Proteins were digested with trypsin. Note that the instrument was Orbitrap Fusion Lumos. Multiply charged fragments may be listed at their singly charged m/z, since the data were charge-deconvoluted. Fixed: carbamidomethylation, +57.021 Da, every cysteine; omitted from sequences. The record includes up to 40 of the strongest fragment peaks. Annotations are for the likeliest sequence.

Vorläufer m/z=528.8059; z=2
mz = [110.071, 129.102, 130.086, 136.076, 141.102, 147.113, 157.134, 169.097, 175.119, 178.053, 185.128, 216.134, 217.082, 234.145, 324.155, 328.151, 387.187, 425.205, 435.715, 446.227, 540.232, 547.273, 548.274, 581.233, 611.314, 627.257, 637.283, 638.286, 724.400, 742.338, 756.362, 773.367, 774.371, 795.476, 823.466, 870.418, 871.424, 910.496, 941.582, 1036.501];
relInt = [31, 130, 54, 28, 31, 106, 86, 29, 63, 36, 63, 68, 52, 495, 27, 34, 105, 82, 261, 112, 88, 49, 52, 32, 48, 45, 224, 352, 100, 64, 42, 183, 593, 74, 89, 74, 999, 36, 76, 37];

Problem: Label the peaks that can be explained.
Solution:
129.10: y1-H2O
130.09: y1-NH3
147.11: y1
216.13: y2-H2O
217.08: a2
234.15: y2
611.31: b5
724.40: b6
795.48: a7
823.47: b7
910.50: b8
941.58: y8

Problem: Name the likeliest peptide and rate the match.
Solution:
1. DERPILVSK (high)

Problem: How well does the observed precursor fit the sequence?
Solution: m/z calculated: 528.8060. Resulting error: -0.2 ppm.

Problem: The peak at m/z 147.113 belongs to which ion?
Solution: Peak at m/z 147.113, assigned y1: the last residue (K), charge 1+.

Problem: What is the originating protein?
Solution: Ubiquitin carboxyl-terminal hydrolase 26 (Usp26, Q99MX1), residues 525 to 533.